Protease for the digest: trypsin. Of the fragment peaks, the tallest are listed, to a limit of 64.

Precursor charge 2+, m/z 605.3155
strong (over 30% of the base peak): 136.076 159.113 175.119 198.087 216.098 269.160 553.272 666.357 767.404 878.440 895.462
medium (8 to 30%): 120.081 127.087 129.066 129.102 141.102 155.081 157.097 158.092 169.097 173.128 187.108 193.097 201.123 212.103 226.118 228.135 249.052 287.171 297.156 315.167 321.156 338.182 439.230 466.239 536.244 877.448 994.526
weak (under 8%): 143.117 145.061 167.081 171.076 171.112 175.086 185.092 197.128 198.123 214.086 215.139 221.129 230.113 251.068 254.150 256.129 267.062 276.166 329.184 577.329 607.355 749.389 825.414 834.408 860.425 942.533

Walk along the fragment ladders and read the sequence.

At charge 2+, a precursor m/z of 605.3155 gives a neutral mass of 1208.616 Da.

Starting from water plus a proton (19.018), the y series reads from the C-terminus:
y1 175.119: +156.101 = R
y2 338.182: +163.063 = Y
y3 466.239: +128.057 = Q
y4 553.272: +87.033 = S
y5 666.357: +113.085 = L/I
y6 767.404: +101.047 = T
y7 895.462: +128.058 = Q
y8 994.526: +99.064 = V
Going from the last y ion to the whole peptide (MH+): 215.10 = possibly N + T, or Q + S (order not shown)

b ladder (N-terminus first), start = proton (1.007):
b? 129.066: +128.059 = possibly Q, or A + G (order not shown)
b? 216.098: +87.032 = S
b? 315.167: +99.069 = V

The steps fix <128.059>SVQTLSQYR, where a mass stands for residues that they leave open. Mass does not tell L from I, so L stands for either.

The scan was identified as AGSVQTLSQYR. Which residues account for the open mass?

The gap of 128.059 is AG, calculated 128.059.
Its calculated mass is 1208.615 Da, and the precursor gives 1208.616.

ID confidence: confident, 99%
Fragment annotation: b2 at 129.066; Imm-Y at 136.076; int GS at 145.061; y1-NH3 at 158.092; int SV-CO at 159.113; int SV-H2O at 169.097; int LS-CO at 173.128; y1 at 175.119; int SV at 187.108; int TL-H2O at 197.128; b3-H2O at 198.087; int LS at 201.123; int QT-H2O at 212.103; int TL at 215.139; b3 at 216.098; int VQ at 228.135; int QT at 230.113; a4 at 287.171; b4-H2O at 297.156; b4 at 315.167; y2-NH3 at 321.156; int VQT at 329.184; y2 at 338.182; y7-H2O^2 at 439.230; y3 at 466.239; y4-NH3 at 536.244; y4 at 553.272; y5 at 666.357; y6-H2O at 749.389; y6 at 767.404; y7-H2O at 877.448; y7-NH3 at 878.440; y7 at 895.462; y8 at 994.526